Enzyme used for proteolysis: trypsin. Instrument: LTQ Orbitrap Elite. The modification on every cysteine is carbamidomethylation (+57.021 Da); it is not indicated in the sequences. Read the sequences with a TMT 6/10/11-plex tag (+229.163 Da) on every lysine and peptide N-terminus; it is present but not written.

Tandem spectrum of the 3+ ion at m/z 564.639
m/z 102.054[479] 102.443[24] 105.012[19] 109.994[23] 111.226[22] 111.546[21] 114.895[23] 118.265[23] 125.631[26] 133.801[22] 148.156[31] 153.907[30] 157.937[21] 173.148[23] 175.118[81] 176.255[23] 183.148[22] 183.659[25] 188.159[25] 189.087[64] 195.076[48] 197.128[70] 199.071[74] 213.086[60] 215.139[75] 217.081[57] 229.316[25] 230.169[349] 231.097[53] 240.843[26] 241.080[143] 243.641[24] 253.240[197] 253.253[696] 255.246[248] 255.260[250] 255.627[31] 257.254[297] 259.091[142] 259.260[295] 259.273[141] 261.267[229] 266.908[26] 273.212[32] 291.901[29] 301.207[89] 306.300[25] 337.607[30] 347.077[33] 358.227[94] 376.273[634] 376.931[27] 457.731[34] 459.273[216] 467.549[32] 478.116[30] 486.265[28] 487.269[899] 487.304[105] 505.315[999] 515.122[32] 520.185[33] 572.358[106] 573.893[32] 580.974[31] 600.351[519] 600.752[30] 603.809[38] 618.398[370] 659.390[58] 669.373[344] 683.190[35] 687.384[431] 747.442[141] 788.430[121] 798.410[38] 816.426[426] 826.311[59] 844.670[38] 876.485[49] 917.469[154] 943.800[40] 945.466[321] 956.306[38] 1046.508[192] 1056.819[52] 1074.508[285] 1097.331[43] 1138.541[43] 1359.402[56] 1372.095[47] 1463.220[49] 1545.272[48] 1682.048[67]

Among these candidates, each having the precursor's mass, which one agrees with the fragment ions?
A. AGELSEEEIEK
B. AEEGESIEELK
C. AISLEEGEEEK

A, i.e. AGELSEEEIEK. b and y ions matched to peaks: 13 for A, 6 for B and 3 for C.

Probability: 99%
Matched peaks: 376.273 y(1), 505.315 y(2), 618.398 y(3), 747.442 y(4), 876.485 y(5), 301.207 b(1), 358.227 b(2), 487.269 b(3), 600.351 b(4), 687.384 b(5), 816.426 b(6), 945.466 b(7), 1074.508 b(8), 487.304 y(2)-H2O, 669.373 b(5)-H2O, 798.410 b(6)-H2O, 273.212 a(1), 459.273 a(3), 572.358 a(4), 659.390 a(5), 788.430 a(6), 917.469 a(7), 1046.508 a(8), 189.087 internal SE-CO, 199.071 internal SE-H2O, 217.081 internal SE, 231.097 internal EE-CO, 241.080 internal EE-H2O, 259.091 internal EE, 102.054 imm(E), 230.169 tag ion